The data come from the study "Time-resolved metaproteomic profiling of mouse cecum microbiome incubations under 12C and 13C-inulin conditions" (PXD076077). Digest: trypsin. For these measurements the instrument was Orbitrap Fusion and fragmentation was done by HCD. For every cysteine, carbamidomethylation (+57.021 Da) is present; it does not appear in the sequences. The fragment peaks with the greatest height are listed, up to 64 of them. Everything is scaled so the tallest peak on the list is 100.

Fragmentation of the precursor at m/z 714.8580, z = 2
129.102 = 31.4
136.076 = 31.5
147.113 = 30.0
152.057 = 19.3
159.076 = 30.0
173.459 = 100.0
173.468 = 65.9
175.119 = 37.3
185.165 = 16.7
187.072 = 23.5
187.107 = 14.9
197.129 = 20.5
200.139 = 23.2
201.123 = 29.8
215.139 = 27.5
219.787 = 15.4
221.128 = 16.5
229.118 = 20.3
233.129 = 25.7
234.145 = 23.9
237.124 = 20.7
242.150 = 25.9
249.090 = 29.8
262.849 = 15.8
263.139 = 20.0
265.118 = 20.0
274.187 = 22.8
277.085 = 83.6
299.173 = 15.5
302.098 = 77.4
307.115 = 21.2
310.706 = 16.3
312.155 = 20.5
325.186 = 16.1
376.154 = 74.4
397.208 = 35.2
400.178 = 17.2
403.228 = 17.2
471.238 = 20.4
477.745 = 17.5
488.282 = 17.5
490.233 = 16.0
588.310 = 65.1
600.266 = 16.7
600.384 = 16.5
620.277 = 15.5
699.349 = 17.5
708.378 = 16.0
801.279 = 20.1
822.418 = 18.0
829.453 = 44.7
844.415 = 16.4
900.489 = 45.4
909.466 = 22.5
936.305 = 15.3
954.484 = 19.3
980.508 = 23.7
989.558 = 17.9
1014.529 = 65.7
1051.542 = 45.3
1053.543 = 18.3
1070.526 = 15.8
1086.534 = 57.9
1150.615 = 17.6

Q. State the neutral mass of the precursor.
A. Subtract 1.00728 from the m/z and multiply the result by 2: 1427.701 Da.

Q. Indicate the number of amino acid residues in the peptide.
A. The peptide is 13 residues long.

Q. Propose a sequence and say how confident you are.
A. GEDLNALQGQEVR
Posterior probability: 0.99
Alternative assignments: none

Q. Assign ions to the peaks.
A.
159.076	a2
175.119	y1
187.072	b2
274.187	y2
299.173	int LNA
302.098	b3
403.228	y3
588.310	y5
600.266	b6
699.349	y6-NH3
829.453	y7
900.489	y8
1014.529	y9

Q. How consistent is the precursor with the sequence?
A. Calculated m/z 714.8575 implies an error of +0.7 ppm.

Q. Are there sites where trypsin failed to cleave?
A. It has none.

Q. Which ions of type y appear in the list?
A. y1, y2, y3, y5, y7, y8 and y9.